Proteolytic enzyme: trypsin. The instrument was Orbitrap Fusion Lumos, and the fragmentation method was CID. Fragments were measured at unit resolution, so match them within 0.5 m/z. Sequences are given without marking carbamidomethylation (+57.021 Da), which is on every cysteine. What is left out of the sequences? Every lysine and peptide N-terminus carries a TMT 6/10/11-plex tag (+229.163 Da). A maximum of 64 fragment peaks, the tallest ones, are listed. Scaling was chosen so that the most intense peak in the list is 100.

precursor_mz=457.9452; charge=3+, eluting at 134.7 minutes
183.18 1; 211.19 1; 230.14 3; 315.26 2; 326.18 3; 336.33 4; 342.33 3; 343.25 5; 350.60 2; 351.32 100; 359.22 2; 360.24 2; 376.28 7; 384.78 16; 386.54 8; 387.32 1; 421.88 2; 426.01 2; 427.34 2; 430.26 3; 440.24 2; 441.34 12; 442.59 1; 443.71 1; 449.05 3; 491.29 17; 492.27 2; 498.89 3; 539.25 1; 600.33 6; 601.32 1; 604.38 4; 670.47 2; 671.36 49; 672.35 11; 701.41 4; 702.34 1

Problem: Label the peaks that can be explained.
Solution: y1+ at 376.28, y2+ at 491.29, y3+ at 604.38, y4+ at 701.41, y4++ at 351.32, y5++ at 386.54, b1+ at 343.25, b4+ at 600.33, b5+ at 671.36, b5++ at 336.33, b6++ at 384.78, b7++ at 441.34, b8++ at 498.89, y4-H2O++ at 342.33, a2+ at 430.26, y2+ isotope at 492.27, b4+ isotope at 601.32, b5+ isotope at 672.35, y4+ isotope at 702.34

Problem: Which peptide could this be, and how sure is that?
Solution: IDAAAPLDK
Est. probability: 99%

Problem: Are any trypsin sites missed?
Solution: No.

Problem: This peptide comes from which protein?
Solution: Alcohol dehydrogenase 1 (Adh1, P06757), residues 162 to 170; number of other genes with the same peptide: 2.

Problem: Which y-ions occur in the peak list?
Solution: y1, y2, y3, y4 and y5.